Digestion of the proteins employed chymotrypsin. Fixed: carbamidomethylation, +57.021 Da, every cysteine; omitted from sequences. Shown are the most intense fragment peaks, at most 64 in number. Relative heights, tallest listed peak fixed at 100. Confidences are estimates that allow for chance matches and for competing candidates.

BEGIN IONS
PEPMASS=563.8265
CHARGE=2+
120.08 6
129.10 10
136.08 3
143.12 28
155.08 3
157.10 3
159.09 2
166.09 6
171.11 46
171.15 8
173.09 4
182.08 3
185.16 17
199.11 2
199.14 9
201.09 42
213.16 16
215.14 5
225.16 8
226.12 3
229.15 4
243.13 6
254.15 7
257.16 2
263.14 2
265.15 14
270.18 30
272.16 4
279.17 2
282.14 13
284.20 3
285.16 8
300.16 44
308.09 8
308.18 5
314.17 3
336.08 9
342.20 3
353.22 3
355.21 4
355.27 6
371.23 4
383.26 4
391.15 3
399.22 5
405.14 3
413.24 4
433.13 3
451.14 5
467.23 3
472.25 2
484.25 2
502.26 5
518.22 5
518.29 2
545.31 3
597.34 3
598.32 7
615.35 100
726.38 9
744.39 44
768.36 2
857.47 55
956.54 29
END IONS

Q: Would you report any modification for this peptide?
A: None.

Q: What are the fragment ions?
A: [(615.35, "y5"), (857.47, "y7"), (171.11, "b2"), (744.39, "y6"), (270.18, "b3"), (956.54, "y8"), (143.12, "a2"), (185.16, "internal VL-CO"), (213.16, "internal VL"), (726.38, "y6-H2O"), (199.14, "internal VV"), (171.15, "internal VV-CO"), (598.32, "y5-NH3"), (243.13, "y2-H2O"), (355.27, "a4"), (308.18, "y5^2+"), (383.26, "b4"), (355.21, "internal PTR"), (342.20, "internal VLE"), (597.34, "y5-H2O"), (518.29, "y4"), (484.25, "internal EPTR"), (199.11, "internal PT")]

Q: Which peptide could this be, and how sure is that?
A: AVVLEPTREL (confident, 99%)

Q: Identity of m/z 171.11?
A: That's b2 at m/z 171.11, in other words the first 2 residues (AV), charge 1+.